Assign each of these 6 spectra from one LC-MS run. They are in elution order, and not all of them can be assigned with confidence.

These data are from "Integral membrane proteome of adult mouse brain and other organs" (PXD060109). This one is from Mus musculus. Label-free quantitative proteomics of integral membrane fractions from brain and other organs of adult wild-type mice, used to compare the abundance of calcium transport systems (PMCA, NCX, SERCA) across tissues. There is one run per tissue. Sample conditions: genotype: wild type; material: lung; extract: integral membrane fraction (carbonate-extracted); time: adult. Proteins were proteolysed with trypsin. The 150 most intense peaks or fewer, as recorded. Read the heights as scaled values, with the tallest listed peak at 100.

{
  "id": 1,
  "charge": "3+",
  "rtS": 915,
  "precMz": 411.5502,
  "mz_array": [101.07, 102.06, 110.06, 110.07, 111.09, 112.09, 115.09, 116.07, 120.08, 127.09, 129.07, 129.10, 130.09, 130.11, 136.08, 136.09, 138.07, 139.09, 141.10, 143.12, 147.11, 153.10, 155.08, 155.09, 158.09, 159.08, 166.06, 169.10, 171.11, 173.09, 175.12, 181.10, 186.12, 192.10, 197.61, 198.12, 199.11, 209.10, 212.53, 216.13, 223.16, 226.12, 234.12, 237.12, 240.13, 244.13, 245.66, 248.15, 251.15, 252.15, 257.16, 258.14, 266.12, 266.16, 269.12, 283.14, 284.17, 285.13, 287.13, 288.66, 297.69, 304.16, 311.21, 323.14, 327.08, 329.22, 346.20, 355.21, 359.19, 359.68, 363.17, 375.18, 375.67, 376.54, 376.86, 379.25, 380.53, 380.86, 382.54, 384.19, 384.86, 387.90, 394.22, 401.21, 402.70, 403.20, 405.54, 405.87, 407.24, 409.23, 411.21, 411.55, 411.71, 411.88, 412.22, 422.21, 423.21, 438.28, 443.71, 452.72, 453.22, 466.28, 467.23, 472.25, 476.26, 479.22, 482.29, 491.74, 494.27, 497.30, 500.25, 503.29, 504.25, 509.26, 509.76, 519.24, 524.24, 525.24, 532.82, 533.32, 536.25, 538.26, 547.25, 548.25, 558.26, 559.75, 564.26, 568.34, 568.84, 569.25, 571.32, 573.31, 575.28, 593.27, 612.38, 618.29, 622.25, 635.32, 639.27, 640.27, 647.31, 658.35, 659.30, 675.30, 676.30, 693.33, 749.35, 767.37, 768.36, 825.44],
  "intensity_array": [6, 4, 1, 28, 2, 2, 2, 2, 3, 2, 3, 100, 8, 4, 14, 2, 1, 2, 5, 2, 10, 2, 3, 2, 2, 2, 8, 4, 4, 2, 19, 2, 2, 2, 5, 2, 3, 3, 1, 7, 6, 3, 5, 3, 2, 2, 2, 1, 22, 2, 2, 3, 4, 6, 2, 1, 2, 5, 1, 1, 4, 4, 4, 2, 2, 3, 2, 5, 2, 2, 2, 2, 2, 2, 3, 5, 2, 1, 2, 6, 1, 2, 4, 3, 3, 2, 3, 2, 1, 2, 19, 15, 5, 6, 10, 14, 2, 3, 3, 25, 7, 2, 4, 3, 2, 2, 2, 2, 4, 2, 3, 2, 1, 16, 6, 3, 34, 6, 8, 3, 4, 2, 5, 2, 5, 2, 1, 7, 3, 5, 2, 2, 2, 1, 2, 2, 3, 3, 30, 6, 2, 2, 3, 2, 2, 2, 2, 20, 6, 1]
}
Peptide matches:
1) SKLHKN[Deamidated]GYER 99%
Identified fragments: Imm-E = 102.06 | Imm-H = 110.07 | Imm-R-NH3 = 112.09 | Imm-Y = 136.08 | y1-NH3 = 158.09 | y1 = 175.12 | b2-H2O = 198.12 | b2-NH3 = 199.11 | b2 = 216.13 | internal-LH-CO = 223.16 | internal-KN[Deamidated] = 244.13 | internal-LH = 251.15 | internal-LH iso1 = 252.15 | internal-HK = 266.16 | y2-NH3 = 287.13 | b5²⁺ = 297.69 | y2 = 304.16 | b3-H2O = 311.21 | b3 = 329.22 | b6-H2O²⁺ = 346.20 | b6²⁺ = 355.21 | y6-H2O²⁺ = 375.18 | y6-NH3²⁺ = 375.67 | y9³⁺ = 382.54 | y6²⁺ = 384.19 | p³⁺ = 411.55 | p³⁺ iso1 = 411.88 | a4 = 438.28 | y7-H2O²⁺ = 443.71 | y7²⁺ = 452.72 | y7²⁺ iso1 = 453.22 | b4 = 466.28 | y3 = 467.23 | internal-LHKN[Deamidated] = 494.27 | y8-H2O²⁺ = 500.25 | y8²⁺ = 509.26 | y8²⁺ iso1 = 509.76 | y4 = 524.24 | y9²⁺ = 573.31 | y5-NH3 = 622.25 | y5 = 639.27 | y5 iso1 = 640.27 | y6-H2O = 749.35 | y6 = 767.37 | y6 iso1 = 768.36

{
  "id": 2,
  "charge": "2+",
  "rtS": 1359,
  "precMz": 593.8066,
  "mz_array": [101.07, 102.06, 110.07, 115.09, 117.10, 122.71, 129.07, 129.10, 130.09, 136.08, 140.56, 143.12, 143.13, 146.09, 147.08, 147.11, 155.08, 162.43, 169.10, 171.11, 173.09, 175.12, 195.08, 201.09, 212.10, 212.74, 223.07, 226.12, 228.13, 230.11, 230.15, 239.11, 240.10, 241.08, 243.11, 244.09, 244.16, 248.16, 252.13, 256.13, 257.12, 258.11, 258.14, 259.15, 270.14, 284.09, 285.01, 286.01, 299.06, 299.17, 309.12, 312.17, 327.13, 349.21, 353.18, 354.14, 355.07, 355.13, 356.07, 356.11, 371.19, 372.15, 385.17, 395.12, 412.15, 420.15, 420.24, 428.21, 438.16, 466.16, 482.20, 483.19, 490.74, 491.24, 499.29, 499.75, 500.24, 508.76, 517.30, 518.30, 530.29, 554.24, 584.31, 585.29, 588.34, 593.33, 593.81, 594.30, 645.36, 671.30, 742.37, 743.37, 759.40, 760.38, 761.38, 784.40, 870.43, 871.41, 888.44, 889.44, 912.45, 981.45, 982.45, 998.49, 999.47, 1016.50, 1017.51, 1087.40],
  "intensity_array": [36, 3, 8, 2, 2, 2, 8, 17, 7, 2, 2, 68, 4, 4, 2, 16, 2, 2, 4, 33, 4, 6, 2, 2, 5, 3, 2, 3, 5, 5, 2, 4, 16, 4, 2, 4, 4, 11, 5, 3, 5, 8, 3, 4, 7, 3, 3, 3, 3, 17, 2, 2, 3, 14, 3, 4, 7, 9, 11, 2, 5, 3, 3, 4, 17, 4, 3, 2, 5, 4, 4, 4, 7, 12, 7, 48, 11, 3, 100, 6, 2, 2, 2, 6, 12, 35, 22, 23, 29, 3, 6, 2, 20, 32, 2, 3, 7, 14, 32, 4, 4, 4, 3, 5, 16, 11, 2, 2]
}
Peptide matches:
1) AVQQN[Deamidated]GAPATTK 75%
2) AVQQ[Deamidated]NGAPATTK 20%
The peaks do not settle the modification site.
Identified fragments (top candidate): Imm-Q = 101.07 | internal-GA = 129.07 | y1-H2O = 129.10 | y1-NH3 = 130.09 | a2 = 143.12 | y1 = 147.11 | internal-AT-H2O = 155.08 | internal-AP = 169.10 | b2 = 171.11 | internal-AT = 173.09 | internal-GAP = 226.12 | internal-VQ = 228.13 | y2-H2O = 230.15 | internal-QN[Deamidated] = 244.09 | y2 = 248.16 | internal-PAT-H2O = 252.13 | internal-QQ = 257.12 | internal-PAT = 270.14 | b3 = 299.17 | y3 = 349.21 | internal-PATT = 371.19 | internal-QQN[Deamidated] = 372.15 | y4 = 420.24 | y5-H2O = 499.29 | y10-H2O²⁺ = 499.75 | y10²⁺ = 508.76 | y5 = 517.30 | y5 iso1 = 518.30 | p-NH3²⁺ = 585.29 | y6 = 588.34 | p²⁺ = 593.81 | y7 = 645.36 | y8-H2O = 742.37 | y8-H2O iso1 = 743.37 | y8 = 760.38 | y9-H2O = 870.43 | y9-NH3 = 871.41 | y9 = 888.44 | y9 iso1 = 889.44 | y10-H2O = 998.49 | y10-NH3 = 999.47 | y10 = 1016.50

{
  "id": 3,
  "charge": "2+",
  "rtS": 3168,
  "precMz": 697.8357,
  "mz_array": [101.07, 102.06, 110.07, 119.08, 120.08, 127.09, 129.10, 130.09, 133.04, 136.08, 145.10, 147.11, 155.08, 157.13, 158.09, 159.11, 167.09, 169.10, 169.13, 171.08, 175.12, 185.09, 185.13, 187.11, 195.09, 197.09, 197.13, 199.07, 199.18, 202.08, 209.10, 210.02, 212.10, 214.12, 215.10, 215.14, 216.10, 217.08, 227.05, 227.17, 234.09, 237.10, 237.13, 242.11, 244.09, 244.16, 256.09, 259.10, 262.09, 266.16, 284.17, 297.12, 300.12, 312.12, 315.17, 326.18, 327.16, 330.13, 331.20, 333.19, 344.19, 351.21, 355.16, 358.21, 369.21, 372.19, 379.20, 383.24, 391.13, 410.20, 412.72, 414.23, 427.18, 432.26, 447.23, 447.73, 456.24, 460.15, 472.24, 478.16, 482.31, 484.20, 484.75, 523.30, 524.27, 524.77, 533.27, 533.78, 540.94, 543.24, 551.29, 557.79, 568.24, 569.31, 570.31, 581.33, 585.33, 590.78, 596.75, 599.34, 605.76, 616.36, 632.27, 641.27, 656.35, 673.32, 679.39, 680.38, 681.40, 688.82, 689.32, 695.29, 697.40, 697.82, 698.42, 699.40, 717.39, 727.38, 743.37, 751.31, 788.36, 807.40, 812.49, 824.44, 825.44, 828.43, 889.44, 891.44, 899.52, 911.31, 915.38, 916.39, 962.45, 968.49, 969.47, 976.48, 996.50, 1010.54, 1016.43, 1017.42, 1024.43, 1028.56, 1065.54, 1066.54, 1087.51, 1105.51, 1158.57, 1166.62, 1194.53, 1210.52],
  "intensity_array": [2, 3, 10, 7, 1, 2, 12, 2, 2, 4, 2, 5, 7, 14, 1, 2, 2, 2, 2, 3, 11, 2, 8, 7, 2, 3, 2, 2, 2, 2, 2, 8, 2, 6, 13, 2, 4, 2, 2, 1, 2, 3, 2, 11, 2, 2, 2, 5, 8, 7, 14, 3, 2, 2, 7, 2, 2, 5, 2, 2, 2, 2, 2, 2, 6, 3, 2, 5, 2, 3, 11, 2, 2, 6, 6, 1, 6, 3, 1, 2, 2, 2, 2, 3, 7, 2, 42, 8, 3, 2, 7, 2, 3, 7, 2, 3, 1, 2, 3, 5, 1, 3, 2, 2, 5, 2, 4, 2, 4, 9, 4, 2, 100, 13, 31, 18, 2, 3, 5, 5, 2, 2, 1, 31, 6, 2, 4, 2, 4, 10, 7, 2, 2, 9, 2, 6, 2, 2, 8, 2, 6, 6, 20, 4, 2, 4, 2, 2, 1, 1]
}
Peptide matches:
1) [Formyl]-SVDPGSPASHSGLR 80%
2) S[Formyl]VDPGSPASHSGLR 5%
The peaks do not settle the modification site.
Identified fragments (top candidate): Imm-H = 110.07 | y1-NH3 = 158.09 | y1 = 175.12 | a2 = 187.11 | b2-H2O = 197.09 | b2 = 215.10 | internal-PGS = 242.11 | b3-H2O = 312.12 | b3 = 330.13 | internal-PGSPA = 410.20 | y8²⁺ = 412.72 | b4 = 427.18 | y4 = 432.26 | y9-H2O²⁺ = 447.23 | y9-H2O²⁺ iso1 = 447.73 | y9²⁺ = 456.24 | b5 = 484.20 | y10²⁺ = 484.75 | y11-H2O²⁺ = 524.27 | y11-H2O²⁺ iso1 = 524.77 | y11²⁺ = 533.27 | y11²⁺ iso1 = 533.78 | y12²⁺ = 590.78 | y6 = 656.35 | y7 = 727.38 | y8-NH3 = 807.40 | y8 = 824.44 | y8 iso1 = 825.44 | y10 = 968.49 | y11 = 1065.54 | y11 iso1 = 1066.54

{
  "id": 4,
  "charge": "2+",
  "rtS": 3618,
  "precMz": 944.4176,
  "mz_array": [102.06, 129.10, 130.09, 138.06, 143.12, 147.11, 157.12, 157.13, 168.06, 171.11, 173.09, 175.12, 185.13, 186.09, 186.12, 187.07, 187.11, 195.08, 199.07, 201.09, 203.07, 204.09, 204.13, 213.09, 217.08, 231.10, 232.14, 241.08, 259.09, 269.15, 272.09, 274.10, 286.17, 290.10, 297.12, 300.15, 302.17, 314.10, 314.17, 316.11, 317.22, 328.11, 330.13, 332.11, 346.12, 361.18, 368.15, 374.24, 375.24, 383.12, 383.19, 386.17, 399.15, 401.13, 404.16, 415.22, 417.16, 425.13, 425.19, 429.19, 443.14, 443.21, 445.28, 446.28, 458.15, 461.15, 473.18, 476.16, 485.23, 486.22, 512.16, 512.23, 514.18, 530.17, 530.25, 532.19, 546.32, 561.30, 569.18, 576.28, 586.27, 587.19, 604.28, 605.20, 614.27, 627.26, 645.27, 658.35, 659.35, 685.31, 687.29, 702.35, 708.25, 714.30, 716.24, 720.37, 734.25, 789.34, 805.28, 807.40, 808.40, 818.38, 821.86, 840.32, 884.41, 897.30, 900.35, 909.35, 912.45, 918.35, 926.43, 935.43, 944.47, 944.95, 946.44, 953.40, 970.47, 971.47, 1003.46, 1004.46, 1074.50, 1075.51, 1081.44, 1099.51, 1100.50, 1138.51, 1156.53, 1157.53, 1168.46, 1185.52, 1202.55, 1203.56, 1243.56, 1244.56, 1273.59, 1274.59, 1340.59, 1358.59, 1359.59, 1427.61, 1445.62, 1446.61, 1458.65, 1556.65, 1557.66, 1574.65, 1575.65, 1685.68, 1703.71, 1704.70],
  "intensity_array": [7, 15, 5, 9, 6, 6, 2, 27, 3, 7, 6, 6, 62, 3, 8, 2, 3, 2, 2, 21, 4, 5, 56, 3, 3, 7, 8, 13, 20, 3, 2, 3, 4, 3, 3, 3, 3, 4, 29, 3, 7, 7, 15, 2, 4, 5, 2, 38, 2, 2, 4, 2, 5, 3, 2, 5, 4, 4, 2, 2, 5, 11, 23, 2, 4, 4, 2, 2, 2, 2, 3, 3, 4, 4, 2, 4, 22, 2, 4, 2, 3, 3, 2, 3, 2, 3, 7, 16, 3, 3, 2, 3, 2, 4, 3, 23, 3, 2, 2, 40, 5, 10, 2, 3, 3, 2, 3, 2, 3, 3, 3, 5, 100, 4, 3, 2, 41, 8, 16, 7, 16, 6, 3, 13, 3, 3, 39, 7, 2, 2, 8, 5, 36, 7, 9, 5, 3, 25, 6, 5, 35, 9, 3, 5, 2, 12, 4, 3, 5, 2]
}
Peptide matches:
1) IAEESDSGEYSC[Propionamide]TAGIGK 90%
Identified fragments: Imm-E = 102.06 | y1-H2O = 129.10 | y1-NH3 = 130.09 | internal-GI-CO = 143.12 | y1 = 147.11 | a2 = 157.13 | internal-GI = 171.11 | internal-TA = 173.09 | b2 = 185.13 | y2-H2O = 186.12 | internal-GE = 187.07 | y2-NH3 = 187.11 | internal-ES-H2O = 199.07 | internal-AE = 201.09 | internal-SD = 203.07 | y2 = 204.13 | internal-ES = 217.08 | internal-EE-CO = 231.10 | internal-EE-H2O = 241.08 | internal-EE = 259.09 | internal-SGE = 274.10 | a3 = 286.17 | internal-ESD-H2O = 314.10 | b3 = 314.17 | y3 = 317.22 | internal-EES-H2O = 328.11 | internal-AEE = 330.13 | internal-ESD = 332.11 | internal-EES = 346.12 | y4 = 374.24 | y4 iso1 = 375.24 | internal-C[Propionamide]TAG = 404.16 | a4 = 415.22 | internal-AEES = 417.16 | b4 = 443.21 | y5 = 445.28 | y5 iso1 = 446.28 | internal-EESD = 461.15 | b5-H2O = 512.23 | b5 = 530.25 | y6 = 546.32 | b6-H2O = 627.26 | b6 = 645.27 | y7 = 720.37 | y8 = 807.40 | y8 iso1 = 808.40 | b9-H2O = 900.35 | y9 = 970.47 | y9 iso1 = 971.47 | y10 = 1099.51 | y11-H2O = 1138.51 | y11 = 1156.53 | y11 iso1 = 1157.53 | b11 = 1168.46 | y12 = 1243.56 | y12 iso1 = 1244.56 | y13 = 1358.59 | y13 iso1 = 1359.59 | y14-H2O = 1427.61 | y14 = 1445.62 | y15-H2O = 1556.65 | y15-H2O iso1 = 1557.66 | y15 = 1574.65 | y15 iso1 = 1575.65 | y16 = 1703.71

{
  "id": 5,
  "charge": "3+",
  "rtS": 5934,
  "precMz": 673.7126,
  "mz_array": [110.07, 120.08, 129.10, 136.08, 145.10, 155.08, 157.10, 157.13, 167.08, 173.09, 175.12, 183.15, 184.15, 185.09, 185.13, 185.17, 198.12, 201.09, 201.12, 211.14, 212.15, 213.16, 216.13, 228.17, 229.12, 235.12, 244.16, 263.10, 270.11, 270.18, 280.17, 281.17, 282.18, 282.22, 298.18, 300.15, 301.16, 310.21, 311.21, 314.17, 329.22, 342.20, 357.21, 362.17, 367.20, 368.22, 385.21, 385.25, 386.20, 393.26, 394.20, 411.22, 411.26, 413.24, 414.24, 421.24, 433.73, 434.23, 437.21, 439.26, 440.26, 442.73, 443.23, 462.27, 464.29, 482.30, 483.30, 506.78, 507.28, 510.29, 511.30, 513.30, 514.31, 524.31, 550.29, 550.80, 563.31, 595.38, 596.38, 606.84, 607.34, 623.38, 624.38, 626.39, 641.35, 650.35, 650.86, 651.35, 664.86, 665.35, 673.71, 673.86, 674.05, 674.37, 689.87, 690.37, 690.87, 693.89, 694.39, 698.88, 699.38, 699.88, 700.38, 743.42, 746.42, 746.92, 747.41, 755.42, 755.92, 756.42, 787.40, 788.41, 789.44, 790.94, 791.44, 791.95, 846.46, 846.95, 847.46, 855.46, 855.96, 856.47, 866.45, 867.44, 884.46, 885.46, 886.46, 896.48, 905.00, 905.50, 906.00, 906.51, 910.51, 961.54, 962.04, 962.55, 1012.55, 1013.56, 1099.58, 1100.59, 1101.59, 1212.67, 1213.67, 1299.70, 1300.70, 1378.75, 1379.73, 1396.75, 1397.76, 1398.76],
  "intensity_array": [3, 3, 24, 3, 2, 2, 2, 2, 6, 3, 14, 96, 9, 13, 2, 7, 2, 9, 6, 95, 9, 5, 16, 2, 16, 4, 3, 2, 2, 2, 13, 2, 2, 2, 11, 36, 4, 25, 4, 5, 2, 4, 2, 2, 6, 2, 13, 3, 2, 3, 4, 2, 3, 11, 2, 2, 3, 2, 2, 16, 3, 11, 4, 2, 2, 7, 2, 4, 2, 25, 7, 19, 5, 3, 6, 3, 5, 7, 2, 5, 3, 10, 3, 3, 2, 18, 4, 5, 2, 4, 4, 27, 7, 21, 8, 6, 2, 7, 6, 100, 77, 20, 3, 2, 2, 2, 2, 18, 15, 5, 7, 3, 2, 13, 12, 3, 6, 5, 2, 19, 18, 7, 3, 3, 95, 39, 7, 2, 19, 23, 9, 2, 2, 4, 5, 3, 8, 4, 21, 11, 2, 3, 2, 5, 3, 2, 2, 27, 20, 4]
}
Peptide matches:
1) PLVEALPSISKPHSTSTVR 99%
Identified fragments: Imm-H = 110.07 | internal-PS-CO = 157.10 | internal-AL-CO = 157.13 | internal-PS-H2O = 167.08 | internal-EA-CO = 173.09 | y1 = 175.12 | a2 = 183.15 | a2 iso1 = 184.15 | internal-PS = 185.09 | internal-AL = 185.13 | internal-LV-CO = 185.17 | internal-SK-H2O = 198.12 | internal-EA = 201.09 | internal-SI = 201.12 | b2 = 211.14 | b2 iso1 = 212.15 | internal-LV = 213.16 | internal-SK = 216.13 | internal-VE = 229.12 | internal-PH = 235.12 | internal-LPS-H2O = 280.17 | internal-LPS-H2O iso1 = 281.17 | internal-ALP = 282.18 | a3 = 282.22 | internal-LPS = 298.18 | internal-VEA = 300.15 | internal-VEA iso1 = 301.16 | b3 = 310.21 | b3 iso1 = 311.21 | internal-EAL = 314.17 | internal-ISK = 329.22 | internal-LVE = 342.20 | internal-PSIS = 385.21 | y7²⁺ = 394.20 | a4 = 411.26 | internal-LVEA = 413.24 | internal-LVEA iso1 = 414.24 | b4-H2O = 421.24 | y8-H2O²⁺ = 433.73 | y8-H2O²⁺ iso1 = 434.23 | b4 = 439.26 | b4 iso1 = 440.26 | y8²⁺ = 442.73 | y8²⁺ iso1 = 443.23 | y4 = 462.27 | a5 = 482.30 | a5 iso1 = 483.30 | y9²⁺ = 506.78 | y9²⁺ iso1 = 507.28 | b5 = 510.29 | b5 iso1 = 511.30 | internal-PSISK = 513.30 | internal-PSISK iso1 = 514.31 | y10²⁺ = 550.29 | y10²⁺ iso1 = 550.80 | y5 = 563.31 | a6 = 595.38 | a6 iso1 = 596.38 | y11²⁺ = 606.84 | y11²⁺ iso1 = 607.34 | b6 = 623.38 | b6 iso1 = 624.38 | y12-H2O²⁺ = 641.35 | y6 = 650.35 | y6 iso1 = 651.35 | p³⁺ = 673.71 | p³⁺ iso1 = 674.05 | y13-H2O²⁺ = 689.87 | y13-H2O²⁺ iso1 = 690.37 | y13-H2O²⁺ iso2 = 690.87 | y13²⁺ = 698.88 | y13²⁺ iso1 = 699.38 | y13²⁺ iso2 = 699.88 | y13²⁺ iso3 = 700.38 | y14-H2O²⁺ = 746.42 | y14-H2O²⁺ iso1 = 746.92 | y14²⁺ = 755.42 | y14²⁺ iso1 = 755.92 | y14²⁺ iso2 = 756.42 | y7 = 787.40 | y7 iso1 = 788.41 | y15²⁺ = 790.94 | y15²⁺ iso1 = 791.44 | y15²⁺ iso2 = 791.95 | y16-H2O²⁺ = 846.46 | y16-H2O²⁺ iso1 = 846.95 | y16-H2O²⁺ iso2 = 847.46 | y16²⁺ = 855.46 | y16²⁺ iso1 = 855.96 | y16²⁺ iso2 = 856.47 | y8-H2O = 866.45 | y8 = 884.46 | y8 iso1 = 885.46 | y8 iso2 = 886.46 | y17²⁺ = 905.00 | y17²⁺ iso1 = 905.50 | y17²⁺ iso2 = 906.00 | y17²⁺ iso3 = 906.51 | y18²⁺ = 961.54 | y18²⁺ iso1 = 962.04 | y18²⁺ iso2 = 962.55 | y9 = 1012.55 | y9 iso1 = 1013.56 | y10 = 1099.58 | y10 iso1 = 1100.59 | y10 iso2 = 1101.59 | y11 = 1212.67 | y11 iso1 = 1213.67 | y12 = 1299.70 | y12 iso1 = 1300.70 | y13-H2O = 1378.75 | y13-NH3 = 1379.73 | y13 = 1396.75 | y13 iso1 = 1397.76 | y13 iso2 = 1398.76

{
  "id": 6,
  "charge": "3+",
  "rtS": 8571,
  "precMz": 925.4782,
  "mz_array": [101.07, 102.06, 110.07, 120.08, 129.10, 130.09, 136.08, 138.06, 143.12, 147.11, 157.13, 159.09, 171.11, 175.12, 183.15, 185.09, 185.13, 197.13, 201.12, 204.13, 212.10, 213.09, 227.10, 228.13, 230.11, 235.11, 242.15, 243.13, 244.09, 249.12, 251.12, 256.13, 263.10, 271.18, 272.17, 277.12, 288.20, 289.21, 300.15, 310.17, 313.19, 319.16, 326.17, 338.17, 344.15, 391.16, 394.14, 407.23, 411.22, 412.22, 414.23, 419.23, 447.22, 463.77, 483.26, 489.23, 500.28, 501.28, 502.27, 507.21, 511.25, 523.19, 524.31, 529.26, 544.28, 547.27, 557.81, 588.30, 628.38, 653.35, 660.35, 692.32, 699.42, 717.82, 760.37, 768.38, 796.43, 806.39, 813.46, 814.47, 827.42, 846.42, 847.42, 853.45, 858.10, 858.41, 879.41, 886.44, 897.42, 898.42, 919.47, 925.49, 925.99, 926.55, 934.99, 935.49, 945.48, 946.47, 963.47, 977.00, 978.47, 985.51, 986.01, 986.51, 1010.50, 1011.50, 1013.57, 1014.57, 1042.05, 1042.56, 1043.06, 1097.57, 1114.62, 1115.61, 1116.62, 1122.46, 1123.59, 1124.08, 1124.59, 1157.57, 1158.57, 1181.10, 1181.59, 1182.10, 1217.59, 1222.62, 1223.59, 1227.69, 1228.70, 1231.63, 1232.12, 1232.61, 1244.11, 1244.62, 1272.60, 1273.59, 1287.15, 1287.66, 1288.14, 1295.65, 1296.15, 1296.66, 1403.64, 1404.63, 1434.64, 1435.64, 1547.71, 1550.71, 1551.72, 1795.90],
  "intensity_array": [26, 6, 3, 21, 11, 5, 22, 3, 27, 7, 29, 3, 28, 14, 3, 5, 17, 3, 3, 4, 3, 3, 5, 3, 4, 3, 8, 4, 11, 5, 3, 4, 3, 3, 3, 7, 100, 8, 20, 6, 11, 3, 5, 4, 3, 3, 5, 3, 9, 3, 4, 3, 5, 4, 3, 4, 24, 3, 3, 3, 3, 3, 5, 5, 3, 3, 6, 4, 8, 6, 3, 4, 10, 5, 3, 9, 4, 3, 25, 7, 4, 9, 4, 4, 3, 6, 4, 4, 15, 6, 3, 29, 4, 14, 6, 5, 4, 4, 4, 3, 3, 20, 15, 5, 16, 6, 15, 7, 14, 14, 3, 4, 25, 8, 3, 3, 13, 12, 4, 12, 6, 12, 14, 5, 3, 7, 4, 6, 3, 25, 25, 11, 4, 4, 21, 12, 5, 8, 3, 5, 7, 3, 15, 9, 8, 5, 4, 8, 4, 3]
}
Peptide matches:
1) ALQTDYITYIDDLLTSINAKPDLR, carrying a sodium ion in place of a proton (+21.982 Da) at an undetermined site 90%
Identified fragments: Imm-Q = 101.07 | Imm-Y = 136.08 | a2 = 157.13 | y1 = 175.12 | internal-PD-CO = 185.09 | b2 = 185.13 | internal-SI = 201.12 | internal-QT-H2O = 212.10 | internal-PD = 213.09 | internal-IN = 228.13 | internal-QT = 230.11 | internal-LQ = 242.15 | y2-NH3 = 271.18 | y2 = 288.20 | y2 iso1 = 289.21 | b3 = 313.19 | internal-PDL = 326.17 | y7²⁺ = 407.23 | b4 = 414.23 | y8²⁺ = 463.77 | y4-NH3 = 483.26 | y4 = 500.28 | y4 iso1 = 501.28 | b5-H2O = 511.25 | b5 = 529.26 | y10²⁺ = 557.81 | y5 = 628.38 | b6 = 692.32 | y6 = 699.42 | y7-NH3 = 796.43 | y7 = 813.46 | y7 iso1 = 814.47 | y15²⁺ = 853.45 | p-H2O³⁺ = 919.47 | y16²⁺ = 934.99 | y16²⁺ iso1 = 935.49 | y17-NH3²⁺ = 977.00 | y17²⁺ = 985.51 | y17²⁺ iso1 = 986.01 | y17²⁺ iso2 = 986.51 | y9 = 1013.57 | y9 iso1 = 1014.57 | y18²⁺ = 1042.05 | y18²⁺ iso1 = 1042.56 | y18²⁺ iso2 = 1043.06 | y10 = 1114.62 | y19²⁺ = 1123.59 | y20²⁺ = 1181.10 | y21-H2O²⁺ = 1222.62 | y11 = 1227.69 | y11 iso1 = 1228.70 | y21²⁺ = 1231.63 | y21²⁺ iso1 = 1232.12 | b22²⁺ = 1244.11 | b22²⁺ iso1 = 1244.62 | y22-NH3²⁺ = 1287.15 | y22-NH3²⁺ iso1 = 1287.66 | y22²⁺ = 1295.65 | y22²⁺ iso1 = 1296.15 | y22²⁺ iso2 = 1296.66 | b12 = 1434.64 | b12 iso1 = 1435.64 | b13 = 1547.71